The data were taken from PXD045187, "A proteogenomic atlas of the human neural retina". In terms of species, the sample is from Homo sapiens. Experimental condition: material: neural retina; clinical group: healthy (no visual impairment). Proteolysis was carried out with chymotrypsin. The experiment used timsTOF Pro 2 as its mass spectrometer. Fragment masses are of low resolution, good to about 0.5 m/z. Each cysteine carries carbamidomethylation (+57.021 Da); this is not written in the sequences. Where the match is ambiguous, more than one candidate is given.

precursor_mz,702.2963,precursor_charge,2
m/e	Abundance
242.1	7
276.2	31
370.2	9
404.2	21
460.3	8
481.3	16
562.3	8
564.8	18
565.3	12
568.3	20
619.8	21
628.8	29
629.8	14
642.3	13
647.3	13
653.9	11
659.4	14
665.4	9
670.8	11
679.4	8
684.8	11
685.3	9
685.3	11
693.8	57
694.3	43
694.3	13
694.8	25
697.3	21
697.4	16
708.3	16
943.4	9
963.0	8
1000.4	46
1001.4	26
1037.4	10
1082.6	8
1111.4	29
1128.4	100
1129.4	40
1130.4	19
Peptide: FQQGDMESNGKY
Assignment confidence: 0.99
PTMs: none | Formula: C59H86N16O22S | Calculated monoisotopic mass: 1402.5823 Da | Precursor mass error: -3.0 ppm | Intensity explained: 54% | Backbone bonds with an ion: 8 of 11 | Source protein: Glucose-6-phosphate isomerase (GPI, P06744) | Residues: 352-363
Interpreted peaks:
481.3  y4
568.3  y5
697.3  y6
943.4  y8
1000.4  y9
1128.4  y10
564.8  y10++
628.8  y11++
276.2  b2
404.2  b3
1037.4  b9
1111.4  y10-NH3
619.8  y11-H2O++
1001.4  y9 isotope
1129.4  y10 isotope